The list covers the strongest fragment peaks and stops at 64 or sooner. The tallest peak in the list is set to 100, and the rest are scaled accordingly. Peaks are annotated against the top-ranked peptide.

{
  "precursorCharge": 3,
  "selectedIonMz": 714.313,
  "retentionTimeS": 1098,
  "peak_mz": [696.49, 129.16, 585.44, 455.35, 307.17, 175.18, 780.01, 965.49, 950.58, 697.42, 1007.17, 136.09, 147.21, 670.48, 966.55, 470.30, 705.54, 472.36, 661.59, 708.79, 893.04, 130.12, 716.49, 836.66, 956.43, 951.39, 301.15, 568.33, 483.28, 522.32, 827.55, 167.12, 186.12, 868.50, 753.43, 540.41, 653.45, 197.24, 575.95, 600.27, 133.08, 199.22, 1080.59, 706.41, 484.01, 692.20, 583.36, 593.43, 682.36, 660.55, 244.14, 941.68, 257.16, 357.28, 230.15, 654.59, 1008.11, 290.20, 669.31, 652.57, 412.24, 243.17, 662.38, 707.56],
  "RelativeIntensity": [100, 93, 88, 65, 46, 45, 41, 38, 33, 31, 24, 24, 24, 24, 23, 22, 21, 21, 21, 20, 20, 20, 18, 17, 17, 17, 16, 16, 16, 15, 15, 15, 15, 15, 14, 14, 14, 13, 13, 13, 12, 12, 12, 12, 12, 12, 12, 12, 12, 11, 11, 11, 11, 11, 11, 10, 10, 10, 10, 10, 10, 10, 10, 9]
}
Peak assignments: y1 (147.21), y2 (307.17), y3 (470.30), y4 (583.36), y7 (956.43), y8 2+ (575.95), y14 2+ (893.04), y15 2+ (950.58), y16 2+ (1007.17), b3 (357.28), b10 2+ (593.43), b13 2+ (780.01), b14 2+ (836.66), y1-H2O (129.16), y2-NH3 (290.20), y6 or b14-H2O 2+ (827.55), imm Y (136.09)
Best match: KLDSTTC[+57.0215]ANH[+57.0215]EDEIYC[+57.0215]K
Probability correct: 80%

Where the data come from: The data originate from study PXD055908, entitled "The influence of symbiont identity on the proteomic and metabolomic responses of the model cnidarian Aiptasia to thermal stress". Derived from Exaiptasia diaphana. The sample: material: host tissue fraction (symbionts removed). Peptides were produced with trypsin as the protease. Run on Orbitrap Fusion Lumos, fragmented with HCD. Fragment tolerance: 0.5 m/z.